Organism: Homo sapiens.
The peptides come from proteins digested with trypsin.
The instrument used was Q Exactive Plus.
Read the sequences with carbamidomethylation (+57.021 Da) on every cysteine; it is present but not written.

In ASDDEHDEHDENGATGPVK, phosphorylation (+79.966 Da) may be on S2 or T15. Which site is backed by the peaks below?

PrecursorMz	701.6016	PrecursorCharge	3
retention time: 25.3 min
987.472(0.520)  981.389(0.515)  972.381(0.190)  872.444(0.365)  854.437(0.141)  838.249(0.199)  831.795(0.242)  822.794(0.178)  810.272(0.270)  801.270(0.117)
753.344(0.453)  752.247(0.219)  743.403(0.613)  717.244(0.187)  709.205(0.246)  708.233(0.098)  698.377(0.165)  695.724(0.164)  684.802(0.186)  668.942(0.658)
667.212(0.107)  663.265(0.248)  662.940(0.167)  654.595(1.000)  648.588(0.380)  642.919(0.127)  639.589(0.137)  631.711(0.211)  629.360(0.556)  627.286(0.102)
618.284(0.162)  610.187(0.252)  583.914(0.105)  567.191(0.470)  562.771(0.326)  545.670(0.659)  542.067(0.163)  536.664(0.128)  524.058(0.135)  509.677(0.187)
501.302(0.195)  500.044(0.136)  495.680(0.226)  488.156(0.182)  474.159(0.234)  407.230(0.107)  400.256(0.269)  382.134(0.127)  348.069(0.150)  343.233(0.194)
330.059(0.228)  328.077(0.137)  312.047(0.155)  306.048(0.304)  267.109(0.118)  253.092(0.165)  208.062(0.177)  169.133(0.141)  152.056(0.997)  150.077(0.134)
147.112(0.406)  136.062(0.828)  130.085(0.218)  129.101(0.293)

With the modification on S2 there is a fit to y(7) at 629.360, y(8) at 743.403 and y(10) at 987.472; with it on T15 there is not. The site turns out to be S2: AS(+79.97)DDEHDEHDENGATGPVK.

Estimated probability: 99%
Ion assignments:
  129.101 y(1)-H2O
  130.085 y(1)-NH3
  147.112 y(1)
  343.233 y(3)
  382.134 DEH internal
  400.256 y(4)
  501.302 y(5)
  509.677 b(9)-H3PO4 2+
  562.771 y(11) 2+
  567.191 b(10)-H3PO4 2+
  583.914 y(16) 3+
  618.284 y(12)-H2O 2+
  627.286 y(12) 2+
  629.360 y(7)
  631.711 b(11)-H3PO4 2+
  668.942 precursor-H3PO4 3+
  684.802 y(13) 2+
  717.244 b(13)-H3PO4 2+
  743.403 y(8)
  752.247 b(7)-H3PO4
  831.795 b(16)-H3PO4 2+
  854.437 y(9)-H2O
  872.444 y(9)
  987.472 y(10)